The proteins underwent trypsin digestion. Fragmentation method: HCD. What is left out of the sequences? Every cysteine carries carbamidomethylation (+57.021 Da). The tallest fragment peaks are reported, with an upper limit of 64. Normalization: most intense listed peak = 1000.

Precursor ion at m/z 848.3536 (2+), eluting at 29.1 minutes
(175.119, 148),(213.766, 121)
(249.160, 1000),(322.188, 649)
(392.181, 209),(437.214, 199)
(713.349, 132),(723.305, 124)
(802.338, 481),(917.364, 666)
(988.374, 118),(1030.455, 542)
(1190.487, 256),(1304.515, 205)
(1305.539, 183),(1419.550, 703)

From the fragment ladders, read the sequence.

With a charge of 2+, the precursor at m/z 848.3536 amounts to 1694.693 Da as a neutral molecule.

The y ions, taken from the C-terminus, build up from water plus a proton (19.018):
y1 175.119: +156.101 = R
y2 322.188: +147.069 = F
y3 437.214: +115.026 = D
y? 802.338: +365.124 = an unresolved gap
y? 917.364: +115.026 = D
y? 1030.455: +113.091 = L/I
y? 1190.487: +160.032 = C(+57.02)
y? 1304.515: +114.028 = N
y? 1419.550: +115.035 = D
From the last y ion to the intact peptide (MH+): 276.15 = a gap that could be L/I + Y

So far the sequence reads [276.15 Da]DNCLD[365.124 Da]DFR, with masses in place of the unread parts. L = Leu or Ile.

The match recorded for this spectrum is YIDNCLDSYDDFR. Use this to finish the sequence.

Gap 276.15 -> YI (276.147)
Gap 365.124 -> SYD (365.122)
Its calculated mass is 1694.688 Da, and the precursor gives 1694.693.

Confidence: near certain
Fragment ions:
y1: 175.119
a2: 249.160
y2: 322.188
b3: 392.181
y3: 437.214
y6: 802.338
y7: 917.364
y8: 1030.455
y9: 1190.487
y10: 1304.515
y11: 1419.550